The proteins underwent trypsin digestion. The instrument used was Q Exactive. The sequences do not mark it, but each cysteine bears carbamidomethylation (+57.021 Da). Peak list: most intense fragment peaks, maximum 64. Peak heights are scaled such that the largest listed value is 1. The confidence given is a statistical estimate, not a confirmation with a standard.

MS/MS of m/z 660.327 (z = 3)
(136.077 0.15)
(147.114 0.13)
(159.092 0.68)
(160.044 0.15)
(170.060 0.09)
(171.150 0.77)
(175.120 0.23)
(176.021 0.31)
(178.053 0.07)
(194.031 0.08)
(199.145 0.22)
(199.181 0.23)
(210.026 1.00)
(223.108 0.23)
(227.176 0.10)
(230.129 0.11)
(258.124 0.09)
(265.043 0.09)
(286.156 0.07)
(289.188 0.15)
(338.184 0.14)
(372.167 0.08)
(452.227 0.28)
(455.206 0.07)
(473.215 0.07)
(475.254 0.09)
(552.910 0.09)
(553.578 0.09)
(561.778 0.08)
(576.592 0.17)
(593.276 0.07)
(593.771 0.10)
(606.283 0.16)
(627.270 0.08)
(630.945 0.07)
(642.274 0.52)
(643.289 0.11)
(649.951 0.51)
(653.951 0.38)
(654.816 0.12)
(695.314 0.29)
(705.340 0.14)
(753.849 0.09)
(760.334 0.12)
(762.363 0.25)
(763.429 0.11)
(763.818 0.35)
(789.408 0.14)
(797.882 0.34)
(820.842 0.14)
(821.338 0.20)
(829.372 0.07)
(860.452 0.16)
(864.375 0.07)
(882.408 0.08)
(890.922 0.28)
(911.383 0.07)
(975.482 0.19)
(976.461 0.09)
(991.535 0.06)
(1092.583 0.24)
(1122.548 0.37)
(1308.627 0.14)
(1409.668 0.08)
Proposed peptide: VVWANTWFDAGKEADAAK
Posterior probability: 0.99
Alternatives: none close
Modified residues: none; Calculated monoisotopic mass: 1977.9585 Da; Share of listed intensity explained: 38%; Cleavages seen: 12 of 17; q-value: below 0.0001; Measured neutral mass: 1977.959 Da; Order not shown by the fragments: G11-E13, A14-D15
Interpreted peaks: 147.114 [y1], 159.092 [imm. W], 171.150 [a2], 199.145 [b2], 289.188 [y3], 372.167 [WAN internal], 473.215 [WANT internal], 475.254 [y5], 561.778 [y11++], 654.816 [y12++], 705.340 [y13++], 753.849 [y14-NH3++], 762.363 [y14++], 789.408 [y8], 797.882 [y15++], 860.452 [y9], 882.408 [y16-NH3++], 890.922 [y16++], 975.482 [y10], 1122.548 [y11], 1308.627 [y12], 1409.668 [y13]